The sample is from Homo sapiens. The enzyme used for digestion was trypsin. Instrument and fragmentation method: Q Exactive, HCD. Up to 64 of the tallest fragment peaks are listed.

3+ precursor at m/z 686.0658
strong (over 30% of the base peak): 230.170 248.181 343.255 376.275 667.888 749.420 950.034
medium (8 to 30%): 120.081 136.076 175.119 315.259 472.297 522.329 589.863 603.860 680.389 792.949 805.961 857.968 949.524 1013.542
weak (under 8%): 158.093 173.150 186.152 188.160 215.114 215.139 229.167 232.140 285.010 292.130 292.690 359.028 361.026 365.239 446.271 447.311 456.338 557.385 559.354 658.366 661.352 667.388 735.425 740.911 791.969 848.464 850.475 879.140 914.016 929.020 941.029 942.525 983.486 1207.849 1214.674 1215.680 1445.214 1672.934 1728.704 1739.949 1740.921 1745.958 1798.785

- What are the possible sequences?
  [TMT6plex]-LEVN[Deamidated]K[TMT6plex]YQYLLTGR
P(correct): 0.95

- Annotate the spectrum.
  230.17 = whole tag, 343.26 = b1, 667.89 = b7(2+), 749.42 = b8(2+), 175.12 = y1, 472.30 = b2, 136.08 = Imm-Y, 315.26 = a1, 1013.54 = y8, 603.86 = b6(2+), 805.96 = b9(2+), 522.33 = b5(2+), 792.95 = y11(2+), 680.39 = parent-NH3(3+), 735.43 = internal VN[Deamidated]K[TMT6plex]Y, 446.27 = y4, 292.13 = internal YQ, 848.46 = y12-H2O(2+), 158.09 = y1-NH3, 215.11 = y2-NH3, 850.48 = y7, 232.14 = y2, 559.35 = y5, 215.14 = internal LT, 740.91 = b8-NH3(2+)

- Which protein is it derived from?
  Metalloproteinase inhibitor 3 (TIMP3, P35625), residues 95 to 107.

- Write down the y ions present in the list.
  y1, y2, y4, y5, y7, y8 and y11.